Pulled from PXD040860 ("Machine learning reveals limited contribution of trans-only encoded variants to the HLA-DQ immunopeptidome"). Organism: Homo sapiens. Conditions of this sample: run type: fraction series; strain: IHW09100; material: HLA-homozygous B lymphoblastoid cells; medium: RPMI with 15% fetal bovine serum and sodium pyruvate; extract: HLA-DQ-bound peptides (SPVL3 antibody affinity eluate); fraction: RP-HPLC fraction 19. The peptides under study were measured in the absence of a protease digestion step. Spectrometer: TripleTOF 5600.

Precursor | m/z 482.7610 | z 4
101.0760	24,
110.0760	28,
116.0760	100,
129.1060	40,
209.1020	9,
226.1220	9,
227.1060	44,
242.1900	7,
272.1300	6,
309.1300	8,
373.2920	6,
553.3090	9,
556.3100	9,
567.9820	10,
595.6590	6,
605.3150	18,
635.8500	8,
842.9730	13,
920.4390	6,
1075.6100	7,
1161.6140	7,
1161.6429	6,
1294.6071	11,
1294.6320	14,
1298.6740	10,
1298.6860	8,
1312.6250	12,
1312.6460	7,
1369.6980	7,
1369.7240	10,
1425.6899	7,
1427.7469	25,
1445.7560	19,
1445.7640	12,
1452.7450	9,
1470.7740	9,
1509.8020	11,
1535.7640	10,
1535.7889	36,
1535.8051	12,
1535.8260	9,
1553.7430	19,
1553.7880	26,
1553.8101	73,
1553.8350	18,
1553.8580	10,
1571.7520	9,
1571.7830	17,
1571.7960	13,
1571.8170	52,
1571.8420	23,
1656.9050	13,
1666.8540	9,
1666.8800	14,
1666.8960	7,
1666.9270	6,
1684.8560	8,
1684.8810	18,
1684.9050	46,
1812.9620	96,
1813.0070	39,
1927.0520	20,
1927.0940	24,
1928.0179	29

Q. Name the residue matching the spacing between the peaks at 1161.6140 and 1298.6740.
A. The peaks are 137.0600 apart, matching histidine (H) with residue mass 137.0589.

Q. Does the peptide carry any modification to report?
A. No modification to report.

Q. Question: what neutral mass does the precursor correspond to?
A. It comes to 1927.015 Da, via (m/z − 1.00728) × 4.

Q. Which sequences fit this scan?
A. IKDVFHNHGIHATTIQP (prob. 99%)

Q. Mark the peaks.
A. 242.1900 b2, 1161.6140 b10, 1298.6740 b11, 1369.7240 b12, 1470.7740 b13, 1571.8170 b14, 1684.8810 b15, 842.9730 b15²⁺, 1812.9620 b16, 226.1220 y2-H2O, 227.1060 y2-NH3, 1452.7450 b13-H2O, 1553.7880 b14-H2O, 1666.8800 b15-H2O, 1656.9050 a15, 1928.0179 p, 309.1300 NHG internal